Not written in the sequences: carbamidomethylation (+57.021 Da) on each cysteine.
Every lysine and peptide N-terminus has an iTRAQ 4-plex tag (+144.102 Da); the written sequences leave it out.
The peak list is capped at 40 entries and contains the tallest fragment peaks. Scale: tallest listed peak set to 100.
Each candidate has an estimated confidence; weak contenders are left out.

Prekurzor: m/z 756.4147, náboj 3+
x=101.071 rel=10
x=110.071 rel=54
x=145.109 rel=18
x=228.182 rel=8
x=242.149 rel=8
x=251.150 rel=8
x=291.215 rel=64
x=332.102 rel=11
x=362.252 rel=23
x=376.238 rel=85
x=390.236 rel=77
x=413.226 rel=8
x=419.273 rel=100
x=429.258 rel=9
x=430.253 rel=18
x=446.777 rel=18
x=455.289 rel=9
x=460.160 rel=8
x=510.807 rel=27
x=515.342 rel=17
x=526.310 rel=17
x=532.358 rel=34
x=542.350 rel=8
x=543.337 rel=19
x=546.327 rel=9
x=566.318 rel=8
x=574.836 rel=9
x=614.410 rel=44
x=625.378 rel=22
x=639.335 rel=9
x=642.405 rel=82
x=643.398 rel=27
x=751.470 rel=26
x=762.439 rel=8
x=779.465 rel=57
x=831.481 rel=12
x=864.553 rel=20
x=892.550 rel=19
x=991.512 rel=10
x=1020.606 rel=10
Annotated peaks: [(419.273, "y3"), (642.405, "b4"), (390.236, "b5^2"), (291.215, "y1"), (779.465, "b5"), (110.071, "H immonium"), (614.410, "a4"), (532.358, "y4"), (510.807, "b7^2"), (751.470, "a5"), (362.252, "y2"), (625.378, "b4-NH3"), (864.553, "a6"), (543.337, "b3"), (892.550, "b6"), (430.253, "b2"), (145.109, "cleaved tag"), (446.777, "b6^2"), (515.342, "a3"), (526.310, "b3-NH3"), (831.481, "y7"), (332.102, "internal CGN"), (1020.606, "b7"), (101.071, "Q immonium"), (991.512, "y8"), (546.327, "b8^2"), (574.836, "b9^2"), (413.226, "b2-NH3"), (242.149, "internal IQ"), (762.439, "b5-NH3"), (460.160, "internal QCGN"), (251.150, "internal HI"), (566.318, "b9-NH3^2")]
Best hit: REIVHIQAGQCGNQIGAK
Confidence: 50%
Next best: REIVHLQAGQCGNQIGAK (confidence 50%)
Leucine and isoleucine cannot be told apart here.
Precursor neutral mass: 2266.222 Da

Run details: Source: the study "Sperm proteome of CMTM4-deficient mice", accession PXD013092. Species: Mus musculus. Experimental condition: material: sperm; itraq mix: Cmtm4 knockout and wild type. Protein digestion was performed with trypsin. Run on Q Exactive.